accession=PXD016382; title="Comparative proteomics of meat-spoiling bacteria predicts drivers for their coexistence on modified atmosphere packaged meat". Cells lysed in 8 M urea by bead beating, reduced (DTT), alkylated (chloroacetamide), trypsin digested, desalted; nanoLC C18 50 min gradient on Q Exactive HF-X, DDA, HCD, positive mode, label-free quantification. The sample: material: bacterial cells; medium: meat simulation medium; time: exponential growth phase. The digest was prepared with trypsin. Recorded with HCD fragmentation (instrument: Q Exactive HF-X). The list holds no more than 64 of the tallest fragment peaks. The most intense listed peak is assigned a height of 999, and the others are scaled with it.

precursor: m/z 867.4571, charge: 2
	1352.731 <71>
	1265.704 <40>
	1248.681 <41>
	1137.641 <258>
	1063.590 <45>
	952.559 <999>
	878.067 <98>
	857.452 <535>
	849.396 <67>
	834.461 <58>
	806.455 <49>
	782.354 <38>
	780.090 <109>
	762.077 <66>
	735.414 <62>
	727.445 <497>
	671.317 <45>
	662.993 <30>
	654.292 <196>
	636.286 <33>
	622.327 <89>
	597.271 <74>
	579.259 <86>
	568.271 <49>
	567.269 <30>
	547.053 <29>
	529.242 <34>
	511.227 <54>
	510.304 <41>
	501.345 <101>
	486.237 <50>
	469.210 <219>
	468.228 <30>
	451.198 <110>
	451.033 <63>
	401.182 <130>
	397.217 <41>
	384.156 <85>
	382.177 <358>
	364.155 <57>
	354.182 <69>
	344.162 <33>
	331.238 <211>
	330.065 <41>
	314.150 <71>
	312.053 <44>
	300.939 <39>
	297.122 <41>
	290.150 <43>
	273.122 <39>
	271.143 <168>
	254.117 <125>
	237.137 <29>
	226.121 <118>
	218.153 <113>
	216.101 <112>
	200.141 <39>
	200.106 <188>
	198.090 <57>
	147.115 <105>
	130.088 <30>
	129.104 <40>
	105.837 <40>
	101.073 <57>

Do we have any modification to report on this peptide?
Modified: yes (cyclisation to pyroglutamate on the N-terminus).

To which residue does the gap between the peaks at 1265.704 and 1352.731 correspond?
The residue matching the gap of 87.027 is serine (S), residue mass 87.032.

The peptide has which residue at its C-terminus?
Lysine (K)

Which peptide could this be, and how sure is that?
(-17.03)-QAAQSQGQPQPEGILAK (confidence 99%)

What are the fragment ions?
y1 +K: 147.115
y2 +A: 218.153
y3 +L: 331.238
y5 +GI: 501.345
y7 +PE: 727.445
y9 +PQ: 952.559
y11 +GQ: 1137.641
y12 +Q: 1265.704
y13 +S: 1352.731
b3 +(-17.03)-QAA: 254.117
b4 +Q: 382.177
b5 +S: 469.210
b6 +Q: 597.271
b7 +G: 654.292
b8 +Q: 782.354
y1-H2O: 129.104
y1-NH3: 130.088
y2-H2O: 200.141
y10-NH3: 1063.590
y12-NH3: 1248.681
b5-H2O: 451.198
b6-H2O: 579.259
b7-H2O: 636.286
a3: 226.121
a4: 354.182
internal QS-H2O: 198.090
internal AQ: 200.106
internal QS: 216.101
internal AAQ: 271.143
internal SQG: 273.122
internal QGQ: 314.150
internal QSQ: 344.162
internal QSQG: 401.182
internal PQPEGI: 622.327
Imm-Q: 101.073

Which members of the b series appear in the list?
b3, b4, b5, b6, b7 and b8.

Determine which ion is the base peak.
You are looking at y9 at m/z 952.559, which corresponds to the last 9 residues (PQPEGILAK), charge 1+.

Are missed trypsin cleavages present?
Missed cleavages: none.

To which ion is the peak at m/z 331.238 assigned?
The peak at m/z 331.238 comes from y3, that is, the last 3 residues (LAK), charge 1+.